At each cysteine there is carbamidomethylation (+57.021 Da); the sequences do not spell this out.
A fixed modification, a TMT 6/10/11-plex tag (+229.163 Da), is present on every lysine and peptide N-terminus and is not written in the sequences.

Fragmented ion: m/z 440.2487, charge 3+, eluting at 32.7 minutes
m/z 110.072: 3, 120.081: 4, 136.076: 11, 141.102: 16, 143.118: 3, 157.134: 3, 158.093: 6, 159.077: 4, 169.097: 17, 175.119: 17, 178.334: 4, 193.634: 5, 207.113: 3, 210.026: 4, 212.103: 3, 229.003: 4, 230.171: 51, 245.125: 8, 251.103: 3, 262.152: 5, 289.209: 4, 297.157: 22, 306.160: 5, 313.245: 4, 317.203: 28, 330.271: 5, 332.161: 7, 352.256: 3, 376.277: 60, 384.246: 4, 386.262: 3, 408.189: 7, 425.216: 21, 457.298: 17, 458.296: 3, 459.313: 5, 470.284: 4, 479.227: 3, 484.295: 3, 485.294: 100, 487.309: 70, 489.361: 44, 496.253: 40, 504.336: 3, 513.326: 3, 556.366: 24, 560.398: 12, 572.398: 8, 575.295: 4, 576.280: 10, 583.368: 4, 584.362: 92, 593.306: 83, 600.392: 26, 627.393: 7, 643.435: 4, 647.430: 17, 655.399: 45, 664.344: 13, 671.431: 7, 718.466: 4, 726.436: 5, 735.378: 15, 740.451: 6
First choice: SPAVAAPAYSR, 99%
Modified residues: only the fixed ones
Formula: C56[13C]4H96N15[15N]O17
Mass error: -0.1 ppm
Share of listed intensity explained: 66%
Precursor neutral mass: 1317.724 Da
Specificity: one end was not made by the enzyme
Order not fixed by the main ion series: P2-A3
Fragment assignments:
mz,ion
136.076,Imm-Y
141.102,internal PA-CO
158.093,y1-NH3
169.097,internal PA
175.119,y1
230.171,whole tag
245.125,y2-NH3
251.103,internal YS
262.152,y2
289.209,a1
297.157,y5++
317.203,b1
332.161,internal PAY
386.262,a2
408.189,y3-NH3
425.216,y3
457.298,a3
479.227,y4-NH3
485.294,b3
496.253,y4
556.366,a4
575.295,y5-H2O
576.280,y5-NH3
584.362,b4
593.306,y5
655.399,b5
664.344,y6
726.436,b6
735.378,y7

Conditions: The sample derives from Homo sapiens. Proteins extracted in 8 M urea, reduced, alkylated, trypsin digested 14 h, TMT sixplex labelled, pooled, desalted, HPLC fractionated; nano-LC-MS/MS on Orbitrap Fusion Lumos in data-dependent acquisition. The sample: material: cultured cells. Protease for the digest: trypsin. Fragmentation was carried out by HCD, with Orbitrap Fusion Lumos as the instrument.